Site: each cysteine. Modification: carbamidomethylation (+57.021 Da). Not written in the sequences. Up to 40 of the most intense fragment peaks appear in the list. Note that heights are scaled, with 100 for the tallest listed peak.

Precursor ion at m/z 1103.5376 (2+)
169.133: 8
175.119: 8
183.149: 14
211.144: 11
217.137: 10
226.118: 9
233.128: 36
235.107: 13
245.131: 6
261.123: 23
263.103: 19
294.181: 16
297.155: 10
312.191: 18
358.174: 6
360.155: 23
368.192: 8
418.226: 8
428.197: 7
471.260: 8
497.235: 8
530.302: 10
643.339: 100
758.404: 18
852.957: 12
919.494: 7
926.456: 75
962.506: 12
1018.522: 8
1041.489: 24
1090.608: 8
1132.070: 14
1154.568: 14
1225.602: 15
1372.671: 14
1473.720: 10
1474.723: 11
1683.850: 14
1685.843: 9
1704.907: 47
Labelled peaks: [(418.226, "y4"), (643.339, "y6"), (926.456, "y9"), (1041.489, "y10"), (1154.568, "y11"), (1225.602, "y12"), (1372.671, "y13"), (1473.720, "y14"), (1683.850, "y16"), (263.103, "b2"), (360.155, "b3"), (235.107, "a2"), (183.149, "int PL-CO"), (211.144, "int PL"), (226.118, "int PQ"), (233.128, "int PY-CO"), (261.123, "int PY"), (294.181, "int PLT-H2O"), (297.155, "int PQA"), (312.191, "int PLT"), (358.174, "int PYP"), (368.192, "int PQAA"), (471.260, "int PYPL"), (497.235, "int PQAAE"), (1474.723, "y14 iso1")]
Candidate peptides:
#1 DFPYPLTFALDPADPQAAEK (0.99)
Modified residues: none; Molecular formula: C103H148N22O32; Error: -1.1 ppm; Organism: Ruegeria pomeroyi; Measured neutral mass: 2205.061 Da; Residues whose order the peaks leave open: D1-F2, P5-L6, P12-D14, P15-Q16, A17-K20

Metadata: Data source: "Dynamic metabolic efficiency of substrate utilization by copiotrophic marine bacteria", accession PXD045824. The study's record names Alteromonas macleodii and Ruegeria pomeroyi DSS-3. Sample conditions: strain: DSS-3; material: cells; medium: glucose + acetate. Protease used: trypsin. MS/MS acquired on Orbitrap Fusion.